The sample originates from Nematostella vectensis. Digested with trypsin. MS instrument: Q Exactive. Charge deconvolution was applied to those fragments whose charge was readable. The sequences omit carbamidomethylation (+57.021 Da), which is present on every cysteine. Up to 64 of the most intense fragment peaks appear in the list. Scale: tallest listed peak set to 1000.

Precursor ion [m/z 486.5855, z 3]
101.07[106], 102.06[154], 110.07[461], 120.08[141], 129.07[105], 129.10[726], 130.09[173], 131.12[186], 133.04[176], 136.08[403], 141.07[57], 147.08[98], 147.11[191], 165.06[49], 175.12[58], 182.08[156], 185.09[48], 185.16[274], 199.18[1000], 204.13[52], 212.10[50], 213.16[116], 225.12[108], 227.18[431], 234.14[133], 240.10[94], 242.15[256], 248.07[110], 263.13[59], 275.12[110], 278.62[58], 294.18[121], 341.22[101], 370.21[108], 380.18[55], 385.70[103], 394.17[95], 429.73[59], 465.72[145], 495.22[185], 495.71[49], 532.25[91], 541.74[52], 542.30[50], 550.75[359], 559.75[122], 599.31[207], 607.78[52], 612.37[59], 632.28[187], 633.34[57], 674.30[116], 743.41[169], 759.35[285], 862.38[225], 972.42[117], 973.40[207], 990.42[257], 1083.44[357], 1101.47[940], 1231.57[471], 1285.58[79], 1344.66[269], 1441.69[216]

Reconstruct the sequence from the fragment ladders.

The precursor is at m/z 486.5855, its charge is 3+, and its neutral mass is 1456.735 Da.

In the y series, reading runs from the C-terminus and begins at water plus a proton (19.018):
y1 147.11: +128.09 = K
y2 234.14: +87.03 = S
y3 394.17: +160.03 = C(+57.02)
y4 495.22: +101.05 = T
y5 632.28: +137.06 = H
y7 862.38: +230.10 = maybe E + T, or M + V; order not shown
y8 990.42: +128.04 = Q
y10 1231.57: +241.15 = maybe L/I + Q; order not shown
y11 1344.66: +113.09 = L/I
Delta (MH+ - last y): 113.08 = L/I

From these steps alone: LL[gap 241.15]Q[gap 230.10]HTCSK. L stands for leucine or isoleucine, which have the same mass.

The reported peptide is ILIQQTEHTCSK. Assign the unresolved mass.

The gap of 241.15 is IQ, calculated 241.143.
The gap of 230.10 is TE, calculated 230.090.
The whole peptide comes to 1456.734 Da, against 1456.735 measured.

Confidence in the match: very high, 99%
Identified fragments: 101.07 is Q immonium | 102.06 is E immonium | 110.07 is H immonium | 129.10 is y1-H2O | 130.09 is y1-NH3 | 133.04 is C(cam) immonium | 147.11 is y1 | 199.18 is a2 | 227.18 is b2 | 234.14 is y2 | 242.15 is int IQ | 248.07 is int CS | 394.17 is y3 | 495.22 is y4 | 495.71 is y8 2+ | 550.75 is y9-H2O 2+ | 559.75 is y9 2+ | 607.78 is y10-NH3 2+ | 632.28 is y5 | 862.38 is y7 | 972.42 is y8-H2O | 973.40 is y8-NH3 | 990.42 is y8 | 1101.47 is y9-NH3 | 1231.57 is y10 | 1344.66 is y11